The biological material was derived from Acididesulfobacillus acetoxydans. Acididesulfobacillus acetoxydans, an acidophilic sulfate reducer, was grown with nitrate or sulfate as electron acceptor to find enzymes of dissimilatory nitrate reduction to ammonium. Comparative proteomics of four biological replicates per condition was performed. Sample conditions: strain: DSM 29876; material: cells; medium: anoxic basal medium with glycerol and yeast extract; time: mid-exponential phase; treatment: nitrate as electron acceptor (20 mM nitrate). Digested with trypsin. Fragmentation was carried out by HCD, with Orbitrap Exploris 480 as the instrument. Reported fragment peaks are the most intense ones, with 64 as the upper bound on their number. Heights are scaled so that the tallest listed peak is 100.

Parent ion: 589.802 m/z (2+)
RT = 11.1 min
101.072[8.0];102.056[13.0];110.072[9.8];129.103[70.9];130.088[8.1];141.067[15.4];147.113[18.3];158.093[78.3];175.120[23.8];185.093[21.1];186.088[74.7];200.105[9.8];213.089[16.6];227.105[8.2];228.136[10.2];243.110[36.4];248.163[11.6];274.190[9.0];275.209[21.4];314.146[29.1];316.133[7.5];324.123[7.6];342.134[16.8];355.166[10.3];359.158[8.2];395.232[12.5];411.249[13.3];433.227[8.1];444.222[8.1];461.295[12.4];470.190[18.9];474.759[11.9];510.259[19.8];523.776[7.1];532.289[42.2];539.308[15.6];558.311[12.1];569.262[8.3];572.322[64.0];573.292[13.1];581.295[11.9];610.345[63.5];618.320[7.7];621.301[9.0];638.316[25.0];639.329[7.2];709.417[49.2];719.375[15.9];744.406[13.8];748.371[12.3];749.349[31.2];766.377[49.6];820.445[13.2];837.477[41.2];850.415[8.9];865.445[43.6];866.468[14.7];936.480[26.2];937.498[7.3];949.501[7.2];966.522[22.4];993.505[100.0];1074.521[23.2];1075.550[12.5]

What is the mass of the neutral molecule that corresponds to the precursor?
1177.589 Da [(m/z − 1.00728) × 2].

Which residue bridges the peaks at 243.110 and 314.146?
The residue matching the gap of 71.036 is alanine (A), residue mass 71.037.

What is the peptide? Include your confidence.
NAGAVQQDFTK, probability 0.90

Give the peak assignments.
101.072 imm(Q), 129.103 y1-H2O, 130.088 y1-NH3, 147.113 y1, 158.093 a2, 186.088 b2, 200.105 int AGA, 228.136 int VQ, 243.110 b3, 248.163 y2, 314.146 b4, 395.232 y3, 433.227 y7++, 510.259 y4, 638.316 y5, 748.371 y6-H2O, 749.349 y6-NH3, 766.377 y6, 865.445 y7, 936.480 y8, 993.505 y9